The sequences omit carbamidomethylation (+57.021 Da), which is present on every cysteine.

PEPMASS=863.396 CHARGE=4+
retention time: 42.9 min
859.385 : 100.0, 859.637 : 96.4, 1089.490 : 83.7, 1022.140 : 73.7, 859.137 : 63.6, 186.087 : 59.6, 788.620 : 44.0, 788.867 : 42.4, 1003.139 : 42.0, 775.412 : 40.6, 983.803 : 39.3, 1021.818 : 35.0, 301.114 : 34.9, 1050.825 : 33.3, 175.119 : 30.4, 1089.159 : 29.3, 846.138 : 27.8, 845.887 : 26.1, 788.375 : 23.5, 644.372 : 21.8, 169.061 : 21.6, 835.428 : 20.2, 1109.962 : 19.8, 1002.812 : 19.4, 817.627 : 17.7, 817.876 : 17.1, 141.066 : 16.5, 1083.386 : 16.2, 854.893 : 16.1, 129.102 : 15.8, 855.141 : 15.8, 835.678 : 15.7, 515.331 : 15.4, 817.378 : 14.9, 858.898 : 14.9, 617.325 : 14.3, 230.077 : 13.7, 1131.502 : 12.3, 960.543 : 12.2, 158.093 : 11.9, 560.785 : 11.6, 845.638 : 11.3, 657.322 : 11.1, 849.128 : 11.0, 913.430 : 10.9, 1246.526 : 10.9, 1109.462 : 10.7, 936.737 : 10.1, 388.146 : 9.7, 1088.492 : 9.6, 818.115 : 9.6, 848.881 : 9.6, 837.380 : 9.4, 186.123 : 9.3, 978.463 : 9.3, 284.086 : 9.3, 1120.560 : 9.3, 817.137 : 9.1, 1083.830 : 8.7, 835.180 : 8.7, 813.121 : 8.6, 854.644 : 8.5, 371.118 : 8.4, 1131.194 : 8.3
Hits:
1. ANDSGGPGGPSPSERDRQYCELCGKMENLLR, very likely
Elemental formula: C139H224N46O51S3; Explained intensity: 65%; Precursor neutral mass: 3449.555 Da
Fragment matches: 859.385 [precursor-NH3++++ 13C] | 859.637 [precursor-NH3++++ 13C2] | 1089.490 [y29+++ 13C] | 859.137 [precursor-NH3++++] | 186.087 [b2] | 1003.139 [y26+++ 13C] | 775.412 [y6] | 983.803 [y25+++] | 1021.818 [y27+++] | 301.114 [b3] | 1050.825 [y28+++] | 175.119 [y1] | 1089.159 [y29+++] | 846.138 [y30++++ 13C2] | 845.887 [y30++++ 13C] | 644.372 [y5] | 169.061 [b2-NH3] | 1109.962 [b21++ 13C] | 1002.812 [y26+++] | 515.331 [y4] | 858.898 [precursor-H2O++++] | 617.325 [y10++] | 158.093 [a2] | 560.785 [y9++] | 845.638 [y30++++] | 657.322 [y15+++] | 913.430 [y22+++] | 1109.462 [b21++] | 388.146 [b4] | 284.086 [b3-NH3] | 1120.560 [y9] | 371.118 [b4-NH3]

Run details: The material is from Homo sapiens. Conditions of this sample: strain: HEK293T; medium: DMEM with 10% fetal calf serum and 2 mM glutamine; method: Q Exactive, HCD, label-free. Proteins were cut into peptides with trypsin. Tandem mass spectra were obtained by HCD.